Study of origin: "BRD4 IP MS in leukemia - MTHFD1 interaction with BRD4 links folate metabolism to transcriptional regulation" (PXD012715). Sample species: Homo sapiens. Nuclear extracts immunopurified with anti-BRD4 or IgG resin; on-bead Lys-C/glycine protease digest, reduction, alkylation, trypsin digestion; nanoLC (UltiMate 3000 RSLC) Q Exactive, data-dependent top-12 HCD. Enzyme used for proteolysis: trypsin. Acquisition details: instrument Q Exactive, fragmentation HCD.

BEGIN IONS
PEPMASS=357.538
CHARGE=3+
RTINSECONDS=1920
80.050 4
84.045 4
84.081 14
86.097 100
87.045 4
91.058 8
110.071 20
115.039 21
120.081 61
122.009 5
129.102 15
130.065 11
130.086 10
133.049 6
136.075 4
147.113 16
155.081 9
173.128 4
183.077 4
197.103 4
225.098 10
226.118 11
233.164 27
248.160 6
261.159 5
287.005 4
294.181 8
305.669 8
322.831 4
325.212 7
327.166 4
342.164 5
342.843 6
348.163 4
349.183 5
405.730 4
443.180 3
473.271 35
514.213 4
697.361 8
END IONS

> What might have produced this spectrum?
{"LFLSHPQTK": 0.99}

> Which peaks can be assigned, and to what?
imm(Q-NH3) 84.045 | imm(K-NH3) 84.081 | imm(L/I) 86.097 | imm(H) 110.071 | imm(F) 120.081 | y1-H2O 129.102 | y1-NH3 130.086 | y1 147.113 | internal SH-CO 197.103 | internal SH 225.098 | internal PQ 226.118 | a2 233.164 | y2 248.160 | b2 261.159 | y5²⁺ 305.669 | internal PQT 327.166 | y6²⁺ 349.183 | y7²⁺ 405.730 | y4 473.271 | y6 697.361

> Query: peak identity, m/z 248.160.
Peak at m/z 248.160, assigned y2: the last 2 residues (TK), charge 1+.